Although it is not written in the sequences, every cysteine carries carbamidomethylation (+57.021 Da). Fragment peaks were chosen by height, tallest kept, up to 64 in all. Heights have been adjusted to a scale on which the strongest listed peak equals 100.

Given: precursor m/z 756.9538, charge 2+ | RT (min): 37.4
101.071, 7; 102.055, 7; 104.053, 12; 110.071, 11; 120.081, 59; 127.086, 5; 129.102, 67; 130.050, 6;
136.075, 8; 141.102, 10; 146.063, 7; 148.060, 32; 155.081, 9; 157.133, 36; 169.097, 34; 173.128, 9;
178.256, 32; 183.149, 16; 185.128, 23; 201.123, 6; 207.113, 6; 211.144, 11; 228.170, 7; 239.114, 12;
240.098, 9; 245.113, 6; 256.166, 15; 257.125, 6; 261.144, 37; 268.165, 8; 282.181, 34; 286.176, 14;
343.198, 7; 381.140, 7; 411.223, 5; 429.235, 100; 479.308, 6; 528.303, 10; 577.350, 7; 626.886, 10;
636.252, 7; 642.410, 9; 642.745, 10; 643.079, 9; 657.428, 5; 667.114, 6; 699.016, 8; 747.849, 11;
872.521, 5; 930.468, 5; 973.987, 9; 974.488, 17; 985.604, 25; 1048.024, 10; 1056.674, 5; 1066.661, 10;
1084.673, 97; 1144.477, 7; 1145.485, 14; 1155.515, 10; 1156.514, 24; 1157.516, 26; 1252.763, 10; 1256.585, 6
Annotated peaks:
immonium Q	101.071
immonium E	102.055
y1-H2O	130.050
y1	148.060
y2	261.144
internal VPA	268.165
internal PAL	282.181
y4-H2O	411.223
y4	429.235
y5	528.303
b12^2	626.886
b6	657.428
b8	872.521
b9	985.604
a10	1056.674
b10-H2O	1066.661
b10	1084.673
b12	1252.763
Likeliest peptide: KKISSIQSIVPALE
Est. probability: 0.90
Theoretical neutral mass: 1511.8923 Da
Share of listed intensity explained: 39%
Cleavages seen: 6 of 13
Taxon: Homo sapiens
Observed mass: 1511.893 Da
Order taken from the database: K1-I6, Q7-S8, P11-A12

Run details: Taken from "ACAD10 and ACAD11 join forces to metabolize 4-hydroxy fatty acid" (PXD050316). The sample comes from Homo sapiens. The study examines how ACAD10 and ACAD11 metabolize 4-hydroxy fatty acids and how ACAD10 is internally cleaved during maturation. This dataset contains proteomic analysis of HA-tagged ACAD10 pulled down from HepG2 cells, used to map the internal cleavage site of ACAD10 by searching with trypsin or GluC (semi-specific) digestion settings. HA/SBP-tagged ACAD10 affinity-purified from HepG2 lysate with anti-HA or streptavidin beads; S-Trap digestion with trypsin/LysC; nano-LC reversed-phase C18 gradient; Orbitrap Fusion Lumos DDA with HCD, Orbitrap MS1/MS2; Proteome Discoverer Sequest search. Experimental condition: material: cell lysate affinity pull-down; extract: anti-HA pull-down. The peptides result from digestion with Glu-C. Fragment spectra were generated by HCD and measured on Orbitrap Fusion Lumos.